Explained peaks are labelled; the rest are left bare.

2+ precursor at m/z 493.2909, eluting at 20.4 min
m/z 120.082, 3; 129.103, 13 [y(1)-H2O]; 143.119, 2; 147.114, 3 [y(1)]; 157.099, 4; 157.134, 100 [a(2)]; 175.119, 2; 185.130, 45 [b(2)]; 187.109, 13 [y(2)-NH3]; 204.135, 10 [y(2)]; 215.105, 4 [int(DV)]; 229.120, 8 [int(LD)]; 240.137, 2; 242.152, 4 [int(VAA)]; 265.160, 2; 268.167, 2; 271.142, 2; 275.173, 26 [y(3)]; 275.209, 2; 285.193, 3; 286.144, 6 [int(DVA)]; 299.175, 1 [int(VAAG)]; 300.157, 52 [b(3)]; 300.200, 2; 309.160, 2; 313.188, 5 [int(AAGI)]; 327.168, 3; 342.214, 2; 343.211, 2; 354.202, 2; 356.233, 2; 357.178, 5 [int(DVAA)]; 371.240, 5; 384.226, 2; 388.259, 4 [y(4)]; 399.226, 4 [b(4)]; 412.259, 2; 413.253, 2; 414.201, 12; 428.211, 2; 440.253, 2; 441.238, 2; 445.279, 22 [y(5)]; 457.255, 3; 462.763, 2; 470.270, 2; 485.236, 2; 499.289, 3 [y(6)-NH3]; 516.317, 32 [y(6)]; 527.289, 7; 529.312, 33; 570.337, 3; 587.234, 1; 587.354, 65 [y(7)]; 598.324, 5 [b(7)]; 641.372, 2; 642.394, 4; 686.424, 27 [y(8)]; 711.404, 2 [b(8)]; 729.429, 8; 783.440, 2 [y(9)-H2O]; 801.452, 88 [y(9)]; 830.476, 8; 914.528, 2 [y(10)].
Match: ALDVAAGIAGK
Match confidence: confident, 99%
Calculated monoisotopic mass: 984.5604 Da
Precursor error: +6.9 ppm
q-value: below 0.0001
From protein: Universal stress protein (C3Y92_05335, A0A4P6HIP6)
Residues: 16-26
Residues whose order the peaks leave open: none
Apparently also in the isolation window: GVTSLPGSLR (2+), giving b(2) 157.099, y(1) 175.119, y(5) 529.312, y(6) 642.394, y(7) 729.429, y(8) 830.476

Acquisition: For digestion, trypsin was used. The instrument was Orbitrap Exploris 480, and the fragmentation method was HCD.